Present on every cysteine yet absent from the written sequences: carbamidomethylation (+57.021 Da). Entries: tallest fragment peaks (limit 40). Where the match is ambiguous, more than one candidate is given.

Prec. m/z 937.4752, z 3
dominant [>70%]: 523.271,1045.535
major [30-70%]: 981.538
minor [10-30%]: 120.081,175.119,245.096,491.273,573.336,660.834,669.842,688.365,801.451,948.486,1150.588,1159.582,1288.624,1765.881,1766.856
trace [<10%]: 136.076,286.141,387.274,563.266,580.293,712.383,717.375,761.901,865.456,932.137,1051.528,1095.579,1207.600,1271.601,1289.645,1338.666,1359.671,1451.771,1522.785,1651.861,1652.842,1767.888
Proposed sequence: LGDPAEFAHLVTSLAENPM(ox)IN(deam)GEVIR, probability 98%
Mods: oxidation on M19 and deamidation on N21
Calculated monoisotopic mass: 2809.3956 Da
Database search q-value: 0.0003
Residues whose order the peaks leave open: L1-D3, P4-L10, T12-S13, G22-E23, V24-I25
Annotation: 120.081 [F immonium], 175.119 [y1], 245.096 [int(PM(ox))], 286.141 [b3], 387.274 [y3], 491.273 [y9-CH4SO++], 523.271 [y9++], 573.336 [y5], 580.293 [y10++], 660.834 [b13-H2O++], 669.842 [b13++], 688.365 [y6], 717.375 [b14-H2O++], 761.901 [b15++], 801.451 [y7], 948.486 [y8], 981.538 [y9-CH4SO], 1045.535 [y9], 1051.528 [b10], 1095.579 [y10-CH4SO], 1150.588 [b11], 1159.582 [y10], 1271.601 [y11-NH3], 1288.624 [y11], 1338.666 [b13], 1359.671 [y12], 1451.771 [b14], 1522.785 [b15], 1651.861 [b16], 1765.881 [b17]

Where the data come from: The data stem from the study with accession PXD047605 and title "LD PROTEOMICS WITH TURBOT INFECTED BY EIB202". Material from Scophthalmus maximus was analysed. Sample details: material: liver lipid droplets; time: 48 hours post-injection; treatment: PBS injection (control). Protein digestion was performed with trypsin. Fragmentation: HCD; instrument: Q Exactive HF.